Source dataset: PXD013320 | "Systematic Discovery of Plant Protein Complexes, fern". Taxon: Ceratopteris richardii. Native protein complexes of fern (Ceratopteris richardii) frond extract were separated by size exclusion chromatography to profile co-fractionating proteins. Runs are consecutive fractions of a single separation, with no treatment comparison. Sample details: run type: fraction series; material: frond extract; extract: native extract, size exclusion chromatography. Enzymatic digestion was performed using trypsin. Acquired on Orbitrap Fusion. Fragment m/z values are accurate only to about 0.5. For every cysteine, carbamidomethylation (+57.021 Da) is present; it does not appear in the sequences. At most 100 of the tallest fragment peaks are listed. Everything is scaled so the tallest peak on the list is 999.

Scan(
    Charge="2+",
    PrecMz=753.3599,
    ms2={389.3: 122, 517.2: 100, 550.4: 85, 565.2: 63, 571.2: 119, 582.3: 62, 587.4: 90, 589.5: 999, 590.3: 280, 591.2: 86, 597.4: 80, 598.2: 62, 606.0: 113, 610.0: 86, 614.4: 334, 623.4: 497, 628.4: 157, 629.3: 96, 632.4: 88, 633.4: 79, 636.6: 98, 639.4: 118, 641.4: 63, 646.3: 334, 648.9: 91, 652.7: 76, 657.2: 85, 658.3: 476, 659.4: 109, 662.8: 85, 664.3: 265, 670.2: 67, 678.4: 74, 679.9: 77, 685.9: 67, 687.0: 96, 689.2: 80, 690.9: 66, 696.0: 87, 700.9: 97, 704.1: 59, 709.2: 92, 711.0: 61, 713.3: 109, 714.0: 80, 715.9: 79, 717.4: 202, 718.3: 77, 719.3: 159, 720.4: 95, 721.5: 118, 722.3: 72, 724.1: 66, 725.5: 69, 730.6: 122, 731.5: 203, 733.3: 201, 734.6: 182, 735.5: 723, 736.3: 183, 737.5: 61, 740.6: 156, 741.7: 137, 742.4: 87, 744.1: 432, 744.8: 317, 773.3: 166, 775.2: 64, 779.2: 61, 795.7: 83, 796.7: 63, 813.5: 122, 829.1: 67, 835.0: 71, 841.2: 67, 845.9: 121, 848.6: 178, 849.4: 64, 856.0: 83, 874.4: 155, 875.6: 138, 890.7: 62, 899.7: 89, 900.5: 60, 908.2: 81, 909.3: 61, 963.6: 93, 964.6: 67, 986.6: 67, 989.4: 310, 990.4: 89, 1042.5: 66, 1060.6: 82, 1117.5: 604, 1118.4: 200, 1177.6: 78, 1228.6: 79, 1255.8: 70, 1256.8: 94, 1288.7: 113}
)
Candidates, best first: {"FLQGADTDPEDVAK": 0.99}
Modified residues: none
Molecular formula: C65H100N16O25
Calculated mass: 1504.7046 Da
Precursor mass error: +0.5 ppm
Share of listed intensity explained: 30%
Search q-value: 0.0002
Protein: non-specific serine/threonine protein kinase (KP509_24G066200, A0A8T2RY73)
Residues: 252-265
Neutral mass: 1504.705 Da
Residues the ladder does not order: P9-K14
Fragment matches:
mz,ion
389.3,b3
517.2,b5
614.4,b6-H2O or y12-H2O++
623.4,y12++
632.4,b6
658.3,y6
659.4,y6 iso1
679.9,y13++
733.3,b7
744.1,precursor-H2O++
773.3,y7
874.4,y8
989.4,y9
990.4,y9 iso1
1042.5,y10-H2O
1060.6,y10
1117.5,y11
1118.4,y11 iso1
1228.6,y12-NH3